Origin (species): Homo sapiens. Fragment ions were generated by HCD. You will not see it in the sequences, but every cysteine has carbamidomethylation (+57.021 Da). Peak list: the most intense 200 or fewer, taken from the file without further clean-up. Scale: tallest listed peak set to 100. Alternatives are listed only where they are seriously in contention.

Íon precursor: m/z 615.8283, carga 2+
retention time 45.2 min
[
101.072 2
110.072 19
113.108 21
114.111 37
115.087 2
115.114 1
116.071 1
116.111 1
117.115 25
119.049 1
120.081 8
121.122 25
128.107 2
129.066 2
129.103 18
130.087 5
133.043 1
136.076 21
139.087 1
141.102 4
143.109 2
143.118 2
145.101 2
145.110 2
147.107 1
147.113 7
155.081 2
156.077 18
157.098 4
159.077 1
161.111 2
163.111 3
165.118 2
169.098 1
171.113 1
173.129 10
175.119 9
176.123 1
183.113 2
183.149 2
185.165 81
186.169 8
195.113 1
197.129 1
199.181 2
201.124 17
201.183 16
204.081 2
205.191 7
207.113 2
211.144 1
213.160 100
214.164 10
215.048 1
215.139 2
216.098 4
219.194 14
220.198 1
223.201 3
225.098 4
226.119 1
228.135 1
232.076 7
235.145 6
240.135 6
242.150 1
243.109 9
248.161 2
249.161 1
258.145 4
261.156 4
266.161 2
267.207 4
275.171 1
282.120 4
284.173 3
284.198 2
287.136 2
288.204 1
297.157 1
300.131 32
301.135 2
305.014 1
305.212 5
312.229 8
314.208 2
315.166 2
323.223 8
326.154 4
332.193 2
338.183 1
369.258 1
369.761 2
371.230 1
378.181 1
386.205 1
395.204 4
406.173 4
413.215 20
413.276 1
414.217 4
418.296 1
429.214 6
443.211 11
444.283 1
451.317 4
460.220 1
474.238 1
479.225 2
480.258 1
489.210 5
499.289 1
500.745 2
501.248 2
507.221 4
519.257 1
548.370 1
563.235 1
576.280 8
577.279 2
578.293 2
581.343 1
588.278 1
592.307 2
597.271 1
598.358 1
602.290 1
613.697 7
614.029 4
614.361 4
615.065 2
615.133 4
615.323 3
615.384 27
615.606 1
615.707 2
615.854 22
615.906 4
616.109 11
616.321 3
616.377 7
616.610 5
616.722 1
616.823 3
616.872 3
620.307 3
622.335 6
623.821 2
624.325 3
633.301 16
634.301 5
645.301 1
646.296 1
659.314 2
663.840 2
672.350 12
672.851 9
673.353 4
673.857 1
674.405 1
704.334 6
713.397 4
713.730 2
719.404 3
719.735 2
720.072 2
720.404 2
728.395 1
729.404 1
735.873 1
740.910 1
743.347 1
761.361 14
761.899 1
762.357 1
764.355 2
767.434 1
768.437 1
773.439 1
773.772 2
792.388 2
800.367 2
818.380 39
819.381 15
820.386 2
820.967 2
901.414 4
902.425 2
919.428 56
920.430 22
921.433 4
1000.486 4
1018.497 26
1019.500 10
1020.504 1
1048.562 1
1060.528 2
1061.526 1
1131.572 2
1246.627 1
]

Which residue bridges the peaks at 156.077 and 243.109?
Measured gap 87.032 versus residue mass 87.032: a match to serine (S).

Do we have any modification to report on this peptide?
No, there is none to report.

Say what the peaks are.
y1 +H (156.077), y2 +S (243.109), y3 +G (300.131), y4 +I (413.215), y5 +Y (576.280), y6 +G (633.301), y7 +A (704.334), y8 +G (761.361), y9 +G (818.380), y10 +T (919.428), y10++ (460.220), y11 +V (1018.497), y12 +L (1131.572), b2 +VL (213.160), b3 +V (312.229), b4 +T (413.276), b7 +GGA (598.358), y2-H2O (225.098), y3-H2O (282.120), y4-H2O (395.204), y8-H2O (743.347), y9-H2O (800.367), y10-H2O (901.414), y11-H2O (1000.486), y11-H2O++ (500.745), a2 (185.165), int(GA-CO) (101.072), int(GA) (129.066), int(IG-CO) (143.118), int(TG) (159.077), int(IG) (171.113), int(VT-CO) (173.129), int(VT-H2O) (183.113), int(VT) (201.124), int(TGG) (216.098), int(VTG-H2O) (240.135), int(VTG) (258.145), int(TGGA) (287.136), int(LVT) (314.208), int(VTGG) (315.166), int(LVTG) (371.230), imm H (110.072), imm Y (136.076), a2 M+1 (186.169), b2 M+1 (214.164), y3 M+1 (301.135), y4 M+1 (414.217), y11-H2O++ M+1 (501.248), y5 M+1 (577.279), y6 M+1 (634.301), y9 M+1 (819.381), y9 M+2 (820.386), y10-H2O M+1 (902.425), y10 M+1 (920.430), y10 M+2 (921.433), y11 M+1 (1019.500), y11 M+2 (1020.504)

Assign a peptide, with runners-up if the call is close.
VLVTGGAGYIGSH
Conf.: near certain, 99%
Lower-ranked matches: nothing close